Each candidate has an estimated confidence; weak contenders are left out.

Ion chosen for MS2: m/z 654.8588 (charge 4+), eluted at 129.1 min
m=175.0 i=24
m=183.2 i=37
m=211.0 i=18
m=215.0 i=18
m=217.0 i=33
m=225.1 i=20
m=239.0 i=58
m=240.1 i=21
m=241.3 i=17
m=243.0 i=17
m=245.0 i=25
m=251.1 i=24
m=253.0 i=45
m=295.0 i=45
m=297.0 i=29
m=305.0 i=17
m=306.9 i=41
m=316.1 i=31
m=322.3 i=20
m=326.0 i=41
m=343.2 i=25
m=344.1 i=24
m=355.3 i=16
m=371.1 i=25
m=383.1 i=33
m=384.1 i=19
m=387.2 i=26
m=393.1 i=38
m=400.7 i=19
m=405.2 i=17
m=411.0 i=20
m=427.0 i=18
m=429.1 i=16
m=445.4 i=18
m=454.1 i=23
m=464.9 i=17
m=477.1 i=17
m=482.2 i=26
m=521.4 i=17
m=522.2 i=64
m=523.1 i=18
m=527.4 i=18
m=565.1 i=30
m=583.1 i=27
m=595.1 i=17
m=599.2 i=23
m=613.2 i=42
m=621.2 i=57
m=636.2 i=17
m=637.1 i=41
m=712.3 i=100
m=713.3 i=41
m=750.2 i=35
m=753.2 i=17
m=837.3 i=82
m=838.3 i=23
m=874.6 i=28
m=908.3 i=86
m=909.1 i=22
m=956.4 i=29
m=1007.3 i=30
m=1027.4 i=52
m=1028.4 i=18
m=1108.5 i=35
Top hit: KEIIEVPFAPLDGVTVASEVEAFR
Probability correct: 0.99
Runners-up: none close
Chemical formula: C120H190N28O37; Mass error: +8.2 ppm; Bond coverage: 16 of 23; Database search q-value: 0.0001; Protein match: Putative major head protein (ORF122, F1D1E5); Residues whose order the peaks leave open: K1-I3, P10-V14, A22-F23
Annotated peaks: y1 (175.0), y3 (393.1), y4 (522.2), y5 (621.2), y6 (750.2), y7 (837.3), y8 (908.3), y9 (1007.3), y10 (1108.5), b3 (371.1), b4(2+) (243.0), b5 (613.2), b6 (712.3), b7(2+) (405.2), b8 (956.4), b9 (1027.4), y2-NH3 (305.0), a3 (343.2), y4 iso1 (523.1), b6 iso1 (713.3), y7 iso1 (838.3), y8 iso1 (909.1), b9 iso1 (1028.4)

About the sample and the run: Species listed for the study: Vibrio cholerae O1 biovar El Tor str. N16961 and Vibrio phage ICP1_2006_E. Sample conditions: strain: ICP1_2006_Dha_E deltaCRISPR deltacas2-3; material: purified ICP1 virions; genotype: PLE-negative host; treatment: infection with ICP1_2006_Dha_E deltaCRISPR deltacas2-3 at MOI 2.5. Protease: trypsin. Instrument used: Orbitrap Fusion Lumos. Fragmentation used: HCD. The fragment scans are low resolution (about ±0.5 m/z).